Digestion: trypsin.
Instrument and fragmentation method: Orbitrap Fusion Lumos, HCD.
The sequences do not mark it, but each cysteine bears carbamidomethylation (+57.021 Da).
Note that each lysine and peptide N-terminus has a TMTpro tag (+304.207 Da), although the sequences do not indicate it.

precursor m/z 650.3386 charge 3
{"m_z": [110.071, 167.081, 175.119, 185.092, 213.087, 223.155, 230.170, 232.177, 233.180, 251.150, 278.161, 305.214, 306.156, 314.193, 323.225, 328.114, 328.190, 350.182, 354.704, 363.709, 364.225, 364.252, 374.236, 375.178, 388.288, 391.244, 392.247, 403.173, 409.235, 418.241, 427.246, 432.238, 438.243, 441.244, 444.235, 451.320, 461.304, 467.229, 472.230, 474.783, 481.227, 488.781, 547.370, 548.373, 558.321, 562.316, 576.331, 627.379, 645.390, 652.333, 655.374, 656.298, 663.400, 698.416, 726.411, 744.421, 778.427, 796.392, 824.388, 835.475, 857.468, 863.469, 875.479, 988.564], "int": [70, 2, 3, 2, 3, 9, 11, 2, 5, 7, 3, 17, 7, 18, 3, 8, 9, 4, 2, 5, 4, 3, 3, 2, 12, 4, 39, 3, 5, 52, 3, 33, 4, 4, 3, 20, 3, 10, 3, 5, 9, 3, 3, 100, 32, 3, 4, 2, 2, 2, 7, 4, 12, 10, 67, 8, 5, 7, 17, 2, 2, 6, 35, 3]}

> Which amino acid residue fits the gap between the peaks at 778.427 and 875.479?
That is a gap of 97.052, so it matches proline (P) (residue mass 97.053).

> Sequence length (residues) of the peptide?
12 residues.

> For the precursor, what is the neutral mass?
The value is 1947.994 Da, the product of (m/z − 1.00728) and 3.

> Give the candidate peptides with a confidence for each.
SPS[Phospho]PAHLPDDPK
How sure: strong, 95%

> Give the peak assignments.
y1 = 451.320 | y2 = 548.373 | y3 = 663.400 | y4 = 778.427 | y5 = 875.479 | y5++ = 438.243 | y6 = 988.564 | b1 = 392.247 | b3 = 656.298 | b5 = 824.388 | b6++ = 481.227 | y3-H2O = 645.390 | y5-H2O = 857.468 | b3-H3PO4 = 558.321 | b4-H3PO4 = 655.374 | b5-H3PO4 = 726.411 | b6-H3PO4 = 863.469 | b6-H3PO4++ = 432.238 | b7-H3PO4++ = 488.781 | b10-H3PO4++ = 652.333 | a1 = 364.252 | a2 = 461.304 | a5 = 796.392 | int PD-CO = 185.092 | int PD = 213.087 | int HL-CO = 223.155 | int HL = 251.150 | int PAH = 306.156 | int PDD = 328.114 | Imm-H = 110.071 | intact tag = 305.214